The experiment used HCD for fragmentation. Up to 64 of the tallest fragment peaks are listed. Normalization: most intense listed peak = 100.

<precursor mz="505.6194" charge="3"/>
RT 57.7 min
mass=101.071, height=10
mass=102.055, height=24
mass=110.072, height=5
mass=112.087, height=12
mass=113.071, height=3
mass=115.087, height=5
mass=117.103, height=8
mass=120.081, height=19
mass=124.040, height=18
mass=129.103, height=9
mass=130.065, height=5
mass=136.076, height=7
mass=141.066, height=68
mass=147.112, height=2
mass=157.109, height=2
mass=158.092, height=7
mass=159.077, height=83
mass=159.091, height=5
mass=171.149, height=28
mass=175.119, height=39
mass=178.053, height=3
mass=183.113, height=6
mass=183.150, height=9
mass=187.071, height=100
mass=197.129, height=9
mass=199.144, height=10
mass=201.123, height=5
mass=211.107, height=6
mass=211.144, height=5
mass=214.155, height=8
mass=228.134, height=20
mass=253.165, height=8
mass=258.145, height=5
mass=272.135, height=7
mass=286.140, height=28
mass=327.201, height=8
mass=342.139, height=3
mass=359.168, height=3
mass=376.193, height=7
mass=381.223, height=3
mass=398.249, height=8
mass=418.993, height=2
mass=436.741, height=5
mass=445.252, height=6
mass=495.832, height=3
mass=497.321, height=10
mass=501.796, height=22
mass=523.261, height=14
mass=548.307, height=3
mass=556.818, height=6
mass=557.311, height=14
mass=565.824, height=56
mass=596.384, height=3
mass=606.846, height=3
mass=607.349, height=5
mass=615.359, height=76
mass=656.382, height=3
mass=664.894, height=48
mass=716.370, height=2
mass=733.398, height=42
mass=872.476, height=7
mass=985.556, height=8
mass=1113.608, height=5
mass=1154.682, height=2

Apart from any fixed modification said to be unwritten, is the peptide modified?
None.

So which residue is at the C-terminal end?
Residue: arginine (R).

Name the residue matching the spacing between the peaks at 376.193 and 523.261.
It works out to 147.068, which fits phenylalanine (F) (residue mass 147.068).

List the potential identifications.
GEVVQIRPIFSNR
P(correct): 99%
Could also be: none found

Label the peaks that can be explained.
175.119  y1 +R
376.193  y3 +SN
523.261  y4 +F
733.398  y6 +PI
445.252  y7++ +R
501.796  y8++ +I
565.824  y9++ +Q
615.359  y10++ +V
664.894  y11++ +V
187.071  b2 +GE
286.140  b3 +V
157.109  y1-H2O
158.092  y1-NH3
272.135  y2-NH3
359.168  y3-NH3
716.370  y6-NH3
872.476  y7-NH3
436.741  y7-NH3++
985.556  y8-NH3
1113.608  y9-NH3
556.818  y9-H2O++
557.311  y9-NH3++
606.846  y10-NH3++
656.382  y11-NH3++
159.077  a2
258.145  a3
171.149  internal VV-CO
183.150  internal PI-CO
199.144  internal VV
211.144  internal PI
228.134  internal VQ
327.201  internal VVQ
398.249  internal QIR
497.321  internal VQIR
101.071  imm(Q)
102.055  imm(E)
112.087  imm(R-NH3)
120.081  imm(F)

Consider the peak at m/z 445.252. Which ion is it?
m/z 445.252, ion y7++, the last 7 residues (RPIFSNR), charge 2+.